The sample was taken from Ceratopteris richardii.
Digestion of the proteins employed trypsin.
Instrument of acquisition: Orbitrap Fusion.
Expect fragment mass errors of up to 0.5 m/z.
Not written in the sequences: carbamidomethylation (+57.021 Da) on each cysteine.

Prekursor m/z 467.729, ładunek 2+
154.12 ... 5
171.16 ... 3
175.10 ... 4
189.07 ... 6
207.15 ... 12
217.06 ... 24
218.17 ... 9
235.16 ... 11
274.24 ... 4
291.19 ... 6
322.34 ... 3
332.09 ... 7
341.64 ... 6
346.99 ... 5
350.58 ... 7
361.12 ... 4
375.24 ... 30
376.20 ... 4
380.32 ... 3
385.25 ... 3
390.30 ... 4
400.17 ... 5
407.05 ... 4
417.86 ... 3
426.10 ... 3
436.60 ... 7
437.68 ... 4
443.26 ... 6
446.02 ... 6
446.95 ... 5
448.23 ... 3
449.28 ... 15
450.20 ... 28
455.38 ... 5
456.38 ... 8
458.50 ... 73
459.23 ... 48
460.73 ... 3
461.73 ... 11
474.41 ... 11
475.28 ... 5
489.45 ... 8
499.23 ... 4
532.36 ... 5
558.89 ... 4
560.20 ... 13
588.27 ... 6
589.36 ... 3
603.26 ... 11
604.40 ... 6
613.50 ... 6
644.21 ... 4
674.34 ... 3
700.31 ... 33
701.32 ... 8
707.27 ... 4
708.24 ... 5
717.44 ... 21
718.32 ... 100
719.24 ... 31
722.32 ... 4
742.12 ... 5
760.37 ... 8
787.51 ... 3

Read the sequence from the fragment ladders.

The precursor ion at m/z 467.729 carries charge 2+, so its neutral mass is 933.443 Da.

y ions in order from the C-terminus, measured from water plus a proton (19.018):
y1 175.10: +156.08 = R
y2 274.24: +99.14 = V
y3 375.24: +101.00 = T
y4 474.41: +99.17 = V
y5 603.26: +128.85 = E
y6 718.32: +115.06 = D
Whole peptide (MH+) minus the last y ion: 216.13 = possibly D + T, or E + S (order not shown)

b ladder as read from the N-terminus, with a proton (1.007) as the base:
b2 217.06: +216.05 = possibly D + T, or E + S (order not shown)
b3 332.09: +115.03 = D
b5 560.20: +228.11 = possibly D + L/I, or E + V, or M + P, or N + N (order not shown)
b7 760.37: +200.17 = possibly A + E, or L/I + S, or T + V (order not shown)
Spacing between the final b ion and MH+ minus water: 156.07 = R

Result: <gap 216.05>DEVTVR, incomplete where a mass is shown.

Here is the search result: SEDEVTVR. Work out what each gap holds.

216.05 Da is SE, whose residues add up to 216.075.
Whole peptide: calculated 933.440 Da, measured 933.443.

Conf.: 99%
Marked peaks:
718.32,y6
458.50,precursor-H2O^2
719.24,y6 isotope
375.24,y3
217.06,b2
560.20,b5
603.26,y5
474.41,y4
760.37,b7
332.09,b3
604.40,y5 isotope
189.07,a2
376.20,y3 isotope
274.24,y2
175.10,y1